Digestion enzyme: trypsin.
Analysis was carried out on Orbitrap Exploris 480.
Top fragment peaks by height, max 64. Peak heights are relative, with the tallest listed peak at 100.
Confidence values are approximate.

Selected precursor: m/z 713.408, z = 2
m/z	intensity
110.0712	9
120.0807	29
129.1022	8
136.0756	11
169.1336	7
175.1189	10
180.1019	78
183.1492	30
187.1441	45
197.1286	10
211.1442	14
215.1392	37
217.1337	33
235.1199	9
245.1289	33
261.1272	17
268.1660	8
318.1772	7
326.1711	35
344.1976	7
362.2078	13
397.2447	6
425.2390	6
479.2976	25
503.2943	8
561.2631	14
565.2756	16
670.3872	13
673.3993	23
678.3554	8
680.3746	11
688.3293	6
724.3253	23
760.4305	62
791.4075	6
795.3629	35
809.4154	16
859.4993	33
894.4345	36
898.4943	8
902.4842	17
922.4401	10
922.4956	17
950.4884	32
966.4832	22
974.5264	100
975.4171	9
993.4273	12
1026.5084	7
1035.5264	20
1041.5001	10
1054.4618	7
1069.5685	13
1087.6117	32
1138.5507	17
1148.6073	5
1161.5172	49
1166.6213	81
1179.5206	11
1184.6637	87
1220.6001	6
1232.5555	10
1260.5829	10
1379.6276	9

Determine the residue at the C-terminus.
Arginine, i.e. R.

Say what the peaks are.
  175.1189 y1
  268.1660 internal GLP
  326.1711 internal PID
  425.2390 internal PIDV
  503.2943 y4
  673.3993 y6
  760.4305 y7
  859.4993 y8
  974.5264 y9
  1087.6117 y10
  1184.6637 y11

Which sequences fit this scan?
AGLPIDVSGLTINR (99%)
Likely also present: HAGAEVIC[Carbamidomethyl]TDVGM[Oxidation]AFPLDPPELMAHR (4+), giving b6 565.2756, b7 678.3554, y8 950.4884, b10 1054.4618